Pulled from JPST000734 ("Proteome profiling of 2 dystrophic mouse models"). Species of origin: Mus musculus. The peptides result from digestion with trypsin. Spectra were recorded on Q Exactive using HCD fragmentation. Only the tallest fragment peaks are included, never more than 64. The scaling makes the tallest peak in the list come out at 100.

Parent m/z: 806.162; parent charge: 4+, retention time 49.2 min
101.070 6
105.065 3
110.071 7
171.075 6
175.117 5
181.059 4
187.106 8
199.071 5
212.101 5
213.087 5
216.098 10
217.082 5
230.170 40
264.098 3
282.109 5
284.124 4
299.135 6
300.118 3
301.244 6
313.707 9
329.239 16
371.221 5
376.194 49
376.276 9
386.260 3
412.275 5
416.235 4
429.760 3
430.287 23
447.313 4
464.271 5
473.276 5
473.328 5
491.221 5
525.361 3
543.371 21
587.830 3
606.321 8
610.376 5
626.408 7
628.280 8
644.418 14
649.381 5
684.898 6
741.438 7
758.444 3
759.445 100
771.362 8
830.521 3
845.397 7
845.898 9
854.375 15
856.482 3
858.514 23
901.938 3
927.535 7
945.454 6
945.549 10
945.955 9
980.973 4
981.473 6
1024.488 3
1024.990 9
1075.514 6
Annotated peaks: 175.117 -> y(1)+ +R, 376.194 -> y(4)+ +GGS, 491.221 -> y(5)+ +D, 628.280 -> y(6)+ +H, 854.375 -> y(8)+ +PE, 606.321 -> y(9)++ +K[+229.1629], 845.397 -> y(12)++ +M[+15.9949]W[+15.9949]E, 901.938 -> y(13)++ +L, 945.454 -> y(14)++ +S, 980.973 -> y(15)++ +A, 1024.488 -> y(16)++ +S, 329.239 -> b(1)+ +[+229.1629]-V, 430.287 -> b(2)+ +T, 543.371 -> b(3)+ +L, 644.418 -> b(4)+ +T, 759.445 -> b(5)+ +D, 858.514 -> b(6)+ +V, 945.549 -> b(7)+ +S, 412.275 -> b(2)-H2O+, 525.361 -> b(3)-H2O+, 626.408 -> b(4)-H2O+, 741.438 -> b(5)-H2O+, 927.535 -> b(7)-H2O+, 301.244 -> a(1)+, 830.521 -> a(6)+, 187.106 -> internal VS, 199.071 -> internal TD-H2O, 216.098 -> internal SQ, 217.082 -> internal TD, 101.070 -> immonium Q, 110.071 -> immonium H, 230.170 -> whole tag, 845.898 -> y(12)++ iso1, 945.955 -> y(14)++ iso1, 981.473 -> y(15)++ iso1
Peptide: [+229.1629]-VTLTDVSQTSASLM[+15.9949]W[+15.9949]EK[+229.1629]PEHDGGSR
Certainty: likely, 75%
Precursor neutral mass: 3220.619 Da